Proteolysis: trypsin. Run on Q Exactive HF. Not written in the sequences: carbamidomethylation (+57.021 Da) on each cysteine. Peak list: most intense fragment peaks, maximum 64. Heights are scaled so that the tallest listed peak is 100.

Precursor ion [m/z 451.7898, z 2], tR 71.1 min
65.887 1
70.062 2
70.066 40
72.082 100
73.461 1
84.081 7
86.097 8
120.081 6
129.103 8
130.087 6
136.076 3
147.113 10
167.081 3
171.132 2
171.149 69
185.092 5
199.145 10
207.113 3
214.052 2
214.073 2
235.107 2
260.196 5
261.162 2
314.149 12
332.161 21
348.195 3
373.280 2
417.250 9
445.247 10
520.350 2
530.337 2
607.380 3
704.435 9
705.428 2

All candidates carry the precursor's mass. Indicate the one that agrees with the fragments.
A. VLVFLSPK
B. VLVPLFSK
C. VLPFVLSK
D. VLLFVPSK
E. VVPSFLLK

VVPSFLLK (E).

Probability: 99%
Ion assignments: 147.113 y1, 260.196 y2, 373.280 y3, 520.350 y4, 607.380 y5, 704.435 y6, 199.145 b2, 129.103 y1-H2O, 130.087 y1-NH3, 171.149 a2, 167.081 internal-PS-H2O, 185.092 internal-PS, 207.113 internal-SF-CO, 235.107 internal-SF, 261.162 internal-FL, 314.149 internal-PSF-H2O, 332.161 internal-PSF, 348.195 internal-SFL, 445.247 internal-PSFL, 70.066 imm(P), 72.082 imm(V), 84.081 imm(K-NH3), 86.097 imm(L/I), 120.081 imm(F)